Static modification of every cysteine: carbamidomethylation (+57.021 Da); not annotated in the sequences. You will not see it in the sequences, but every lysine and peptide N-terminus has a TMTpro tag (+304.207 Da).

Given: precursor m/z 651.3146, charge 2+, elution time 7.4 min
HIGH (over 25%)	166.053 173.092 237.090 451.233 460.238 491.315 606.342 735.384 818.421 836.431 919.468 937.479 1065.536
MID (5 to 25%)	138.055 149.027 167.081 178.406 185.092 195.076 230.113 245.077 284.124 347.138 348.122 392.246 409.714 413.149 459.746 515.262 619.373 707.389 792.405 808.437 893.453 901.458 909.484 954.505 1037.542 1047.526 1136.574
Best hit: SVDETTQAM(ox)
Probability correct: 0.99
Other possibilities: nothing close
Formula: C46[13C]7H89N11[15N]2O22S; Error: +0.4 ppm; Explained intensity: 78%; Bond coverage: 8 of 8; Specificity: one end was not made by the enzyme
Fragment ions:
y1	166.053
y2-CH4SO	173.092
int(TQ)	230.113
y2	237.090
int(DE)	245.077
y3-H2O	347.138
y3-NH3	348.122
b1	392.246
b2	491.315
b3	606.342
a4	707.389
b4	735.384
a5	808.437
b5-H2O	818.421
b5	836.431
a6	909.484
b6-H2O	919.468
b6	937.479
a7	1037.542
b7-H2O	1047.526
b7	1065.536
b8	1136.574

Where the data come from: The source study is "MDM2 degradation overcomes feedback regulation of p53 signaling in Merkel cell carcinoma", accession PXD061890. Species of origin: Homo sapiens. The proteins were cleaved with trypsin. The measurements used Orbitrap Fusion Lumos as the mass spectrometer and HCD for fragmentation.